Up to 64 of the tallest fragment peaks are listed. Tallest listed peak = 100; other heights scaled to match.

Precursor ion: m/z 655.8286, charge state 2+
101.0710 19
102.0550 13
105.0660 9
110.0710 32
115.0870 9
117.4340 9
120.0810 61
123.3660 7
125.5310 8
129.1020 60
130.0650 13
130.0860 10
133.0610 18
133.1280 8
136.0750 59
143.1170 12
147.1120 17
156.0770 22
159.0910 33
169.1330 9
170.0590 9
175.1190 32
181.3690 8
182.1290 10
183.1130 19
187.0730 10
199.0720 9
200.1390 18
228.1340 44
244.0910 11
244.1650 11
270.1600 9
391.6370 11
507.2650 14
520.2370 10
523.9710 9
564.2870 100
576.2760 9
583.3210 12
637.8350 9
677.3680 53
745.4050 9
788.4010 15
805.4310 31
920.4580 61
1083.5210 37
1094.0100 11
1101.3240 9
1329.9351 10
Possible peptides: {"GGIYDQLGGGFAR": "99%"}
Theoretical neutral mass: 1309.6415 Da | Intensity explained: 55% | Backbone bonds with an ion: 7 of 12 | Source protein: Conserved protein (Rv1084, O53432) | Position in protein: 242-254 | Species: Mycobacterium tuberculosis | Neutral mass: 1309.643 Da | Stretches of unproven order: G1-I3, G9-A12
Ion assignments: 175.1190 y1, 507.2650 y5, 564.2870 y6, 677.3680 y7, 805.4310 y8, 920.4580 y9, 1083.5210 y10, 228.1340 b3, 788.4010 y8-NH3, 200.1390 a3, 244.0910 int. DQ, 520.2370 int. IYDQ, 101.0710 immonium Q, 120.0810 immonium F, 136.0750 immonium Y

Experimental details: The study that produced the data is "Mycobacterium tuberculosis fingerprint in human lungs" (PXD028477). Species in the dataset: Homo sapiens and Mycobacterium tuberculosis H37Rv. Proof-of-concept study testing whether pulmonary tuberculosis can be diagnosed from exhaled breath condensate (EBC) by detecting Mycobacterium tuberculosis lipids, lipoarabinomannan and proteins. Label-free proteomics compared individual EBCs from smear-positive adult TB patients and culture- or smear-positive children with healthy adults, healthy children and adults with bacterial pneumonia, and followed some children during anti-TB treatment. Conditions of this sample: material: exhaled breath condensate; extract: total protein, trypsin digest. The peptides come from proteins digested with trypsin. Spectrometer: Q Exactive HF-X.